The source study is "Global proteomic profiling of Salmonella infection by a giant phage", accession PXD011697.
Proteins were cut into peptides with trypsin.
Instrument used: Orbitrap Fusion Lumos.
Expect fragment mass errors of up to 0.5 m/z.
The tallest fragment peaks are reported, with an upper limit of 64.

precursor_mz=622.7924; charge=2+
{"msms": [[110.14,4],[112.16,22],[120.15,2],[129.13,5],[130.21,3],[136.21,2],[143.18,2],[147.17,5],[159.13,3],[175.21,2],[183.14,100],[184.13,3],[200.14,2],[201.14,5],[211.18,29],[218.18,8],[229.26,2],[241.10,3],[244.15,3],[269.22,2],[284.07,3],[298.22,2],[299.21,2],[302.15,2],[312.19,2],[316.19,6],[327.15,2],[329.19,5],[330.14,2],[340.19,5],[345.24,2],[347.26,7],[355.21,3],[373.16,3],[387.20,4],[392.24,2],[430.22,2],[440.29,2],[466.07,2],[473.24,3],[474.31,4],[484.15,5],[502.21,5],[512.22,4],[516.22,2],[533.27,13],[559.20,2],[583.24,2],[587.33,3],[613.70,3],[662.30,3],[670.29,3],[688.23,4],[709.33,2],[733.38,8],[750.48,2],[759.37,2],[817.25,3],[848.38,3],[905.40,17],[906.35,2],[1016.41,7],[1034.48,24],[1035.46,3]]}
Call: (+26.02)-ALEGDAEWEAK, likely
Neutral mass: 1243.570 Da
Peak labels: y1 +K = 147.17, y2 +A = 218.18, y3 +E = 347.26, y4 +W = 533.27, y5 +E = 662.30, y6 +A = 733.38, y7 +D = 848.38, y8 +G = 905.40, y9 +E = 1034.48, b2 +(+26.02)-AL = 211.18, b3 +E = 340.19, b5 +GD = 512.22, b6 +A = 583.24, y1-H2O = 129.13, y2-H2O = 200.14, y2-NH3 = 201.14, y3-H2O = 329.19, y4-NH3 = 516.22, y9-H2O = 1016.41, a2 = 183.14, a3 = 312.19, W immonium = 159.13, y8 isotope = 906.35, y9 isotope = 1035.46